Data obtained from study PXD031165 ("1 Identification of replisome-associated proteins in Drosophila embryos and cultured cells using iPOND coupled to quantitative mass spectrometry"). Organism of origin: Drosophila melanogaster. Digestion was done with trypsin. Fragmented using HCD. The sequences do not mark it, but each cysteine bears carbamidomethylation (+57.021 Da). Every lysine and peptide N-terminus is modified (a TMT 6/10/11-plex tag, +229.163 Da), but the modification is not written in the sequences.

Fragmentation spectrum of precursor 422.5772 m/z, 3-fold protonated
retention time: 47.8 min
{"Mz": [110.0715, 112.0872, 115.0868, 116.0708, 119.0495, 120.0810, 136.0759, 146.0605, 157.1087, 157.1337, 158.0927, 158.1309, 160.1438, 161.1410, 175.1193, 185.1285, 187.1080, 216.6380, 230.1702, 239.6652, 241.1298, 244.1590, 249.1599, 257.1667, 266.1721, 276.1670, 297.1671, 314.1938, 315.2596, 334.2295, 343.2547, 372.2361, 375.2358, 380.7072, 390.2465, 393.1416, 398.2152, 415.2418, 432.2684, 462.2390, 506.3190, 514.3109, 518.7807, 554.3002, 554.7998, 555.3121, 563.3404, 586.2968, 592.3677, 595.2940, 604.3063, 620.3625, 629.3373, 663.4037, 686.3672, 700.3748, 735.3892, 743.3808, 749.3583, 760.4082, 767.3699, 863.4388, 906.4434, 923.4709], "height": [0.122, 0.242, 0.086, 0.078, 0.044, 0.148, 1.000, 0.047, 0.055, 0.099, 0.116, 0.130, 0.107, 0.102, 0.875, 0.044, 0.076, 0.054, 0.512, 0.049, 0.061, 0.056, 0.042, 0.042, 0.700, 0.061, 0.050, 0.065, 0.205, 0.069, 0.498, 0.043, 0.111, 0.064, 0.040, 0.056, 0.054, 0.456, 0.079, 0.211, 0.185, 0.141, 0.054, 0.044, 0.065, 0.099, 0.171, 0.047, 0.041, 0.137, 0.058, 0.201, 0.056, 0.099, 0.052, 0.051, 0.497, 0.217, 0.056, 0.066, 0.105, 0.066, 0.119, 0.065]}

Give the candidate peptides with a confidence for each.
LYGGDVTRR - confident

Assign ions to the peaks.
136.0759: imm. Y, 175.1193: y1, 266.1721: y4^2, 230.1702: cleaved tag, 343.2547: b1, 735.3892: b5, 415.2418: y3-NH3, 112.0872: imm. R-NH3, 743.3808: y7-NH3, 462.2390: y8^2, 315.2596: a1, 620.3625: b4, 506.3190: b2, 563.3404: b3, 514.3109: y4-NH3, 906.4434: y8-NH3, 158.0927: y1-NH3, 432.2684: y3, 760.4082: y7, 923.4709: y8, 314.1938: y2-NH3, 380.7072: y7^2, 629.3373: y5-NH3, 393.1416: YGGD internal, 157.1087: y1-H2O, 216.6380: y3^2, 257.1667: y4-H2O^2, 592.3677: a4

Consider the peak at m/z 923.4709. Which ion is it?
The ion y8 accounts for m/z 923.4709: the last 8 residues (YGGDVTRR), charge 1+.

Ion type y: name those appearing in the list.
y1, y3, y4, y7 and y8.

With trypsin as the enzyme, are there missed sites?
No cut occurred after R8, so the count is 1.

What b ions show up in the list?
b1, b2, b3, b4 and b5.